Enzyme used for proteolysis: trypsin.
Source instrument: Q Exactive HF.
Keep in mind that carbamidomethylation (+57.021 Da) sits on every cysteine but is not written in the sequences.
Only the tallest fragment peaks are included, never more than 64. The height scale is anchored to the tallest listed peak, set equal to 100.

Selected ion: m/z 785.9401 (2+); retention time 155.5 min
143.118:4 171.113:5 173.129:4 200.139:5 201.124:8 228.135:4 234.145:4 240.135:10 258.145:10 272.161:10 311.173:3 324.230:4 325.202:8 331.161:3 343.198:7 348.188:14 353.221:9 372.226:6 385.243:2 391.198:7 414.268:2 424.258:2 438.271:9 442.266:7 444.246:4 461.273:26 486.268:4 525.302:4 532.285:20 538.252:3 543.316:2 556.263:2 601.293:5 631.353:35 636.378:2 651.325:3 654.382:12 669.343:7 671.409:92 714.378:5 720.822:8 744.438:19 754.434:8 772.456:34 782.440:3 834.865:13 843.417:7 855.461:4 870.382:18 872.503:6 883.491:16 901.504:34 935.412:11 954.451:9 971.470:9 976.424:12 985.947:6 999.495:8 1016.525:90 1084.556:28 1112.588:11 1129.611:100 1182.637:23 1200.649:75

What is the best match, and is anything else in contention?
  AVSLALDETPILNSK, probability 0.99

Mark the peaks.
a2+ 143.118, b2+ 171.113, SL-CO internal 173.129, LN-CO internal 200.139, SL internal 201.124, LN internal 228.135, y2+ 234.145, b3-H2O+ 240.135, b3+ 258.145, SLA internal 272.161, PIL internal 324.230, y3-NH3+ 331.161, y3+ 348.188, b4-H2O+ 353.221, SLAL internal 385.243, a5+ 414.268, b5-H2O+ 424.258, PILN internal 438.271, b5+ 442.266, y4-NH3+ 444.246, y4+ 461.273, PILNS internal 525.302, y6-NH3+ 654.382, y6+ 671.409, y7+ 772.456, y8-H2O+ 883.491, y8+ 901.504, y9-NH3+ 999.495, y9+ 1016.525, y10-NH3+ 1112.588, y10+ 1129.611, y11-H2O+ 1182.637, y11+ 1200.649